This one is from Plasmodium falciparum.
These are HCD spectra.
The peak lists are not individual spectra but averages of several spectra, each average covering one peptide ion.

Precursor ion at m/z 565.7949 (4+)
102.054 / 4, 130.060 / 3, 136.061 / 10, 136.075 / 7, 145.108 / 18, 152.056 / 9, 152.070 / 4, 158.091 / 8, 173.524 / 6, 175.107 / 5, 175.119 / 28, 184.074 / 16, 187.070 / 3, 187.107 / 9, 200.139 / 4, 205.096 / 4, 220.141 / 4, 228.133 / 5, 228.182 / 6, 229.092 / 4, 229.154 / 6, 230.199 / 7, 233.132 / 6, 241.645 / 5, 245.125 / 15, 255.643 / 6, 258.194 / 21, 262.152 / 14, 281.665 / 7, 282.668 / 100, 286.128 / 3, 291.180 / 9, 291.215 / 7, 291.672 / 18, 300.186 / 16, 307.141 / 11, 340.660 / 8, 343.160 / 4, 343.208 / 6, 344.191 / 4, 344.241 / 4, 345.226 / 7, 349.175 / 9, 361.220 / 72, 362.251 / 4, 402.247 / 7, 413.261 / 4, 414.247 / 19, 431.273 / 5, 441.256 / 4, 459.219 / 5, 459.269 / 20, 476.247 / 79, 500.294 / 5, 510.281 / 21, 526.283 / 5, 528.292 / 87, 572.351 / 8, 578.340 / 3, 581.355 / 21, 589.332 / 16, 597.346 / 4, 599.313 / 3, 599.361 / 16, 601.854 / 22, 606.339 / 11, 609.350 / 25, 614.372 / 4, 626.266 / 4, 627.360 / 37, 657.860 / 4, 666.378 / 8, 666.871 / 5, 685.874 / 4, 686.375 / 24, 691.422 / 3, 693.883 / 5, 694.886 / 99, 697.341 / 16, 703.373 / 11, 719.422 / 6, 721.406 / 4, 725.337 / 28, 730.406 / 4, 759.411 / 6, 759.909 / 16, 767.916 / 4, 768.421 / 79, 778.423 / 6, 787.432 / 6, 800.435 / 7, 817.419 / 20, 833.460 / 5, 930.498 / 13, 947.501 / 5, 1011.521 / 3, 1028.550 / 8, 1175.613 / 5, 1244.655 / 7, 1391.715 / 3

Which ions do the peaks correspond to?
{"175.119": "y1", "262.152": "y2", "361.220": "y3", "476.247": "y4", "589.332": "y5", "703.373": "y6", "817.419": "y7", "930.498": "y8", "601.854": "y9(2+)", "666.378": "y10(2+)", "694.886": "y11(2+)", "768.421": "y12(2+)", "258.194": "b1", "345.226": "b2", "626.266": "b4", "725.337": "b5", "158.091": "y1-NH3", "245.125": "y2-NH3", "343.208": "y3-H2O", "344.191": "y3-NH3", "459.219": "y4-NH3", "657.860": "y10-NH3(2+)", "686.375": "y11-NH3(2+)", "759.411": "y12-H2O(2+)", "759.909": "y12-NH3(2+)", "414.247": "b3-H3PO4", "528.292": "b4-H3PO4", "627.360": "b5-H3PO4", "730.406": "b11-H3PO4(2+)", "787.432": "b12-H3PO4(2+)", "230.199": "a1", "697.341": "a5", "187.070": "internal-GE", "187.107": "internal-VS", "200.139": "internal-LN-CO", "205.096": "internal-FG", "228.133": "internal-LN", "229.092": "internal-NN", "343.160": "internal-NLD", "402.247": "internal-EK[+144.1021]", "441.256": "internal-GEK[+144.1021]-H2O", "459.269": "internal-GEK[+144.1021]", "572.351": "internal-GEK[+144.1021]L", "606.339": "internal-FGEK[+144.1021]", "614.372": "internal-K[+144.1021]LNN", "102.054": "imm E", "145.108": "tag ion", "666.871": "y10(2+)+i"}

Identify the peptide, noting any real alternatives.
#1 [+144.1021]-ISS[+79.9663]NVFGEK[+144.1021]LNNLDVSR | highly likely, 90%
#2 [+144.1021]-IS[+79.9663]SNVFGEK[+144.1021]LNNLDVSR | less likely, 5%
Positional isomers that this scan does not fully resolve.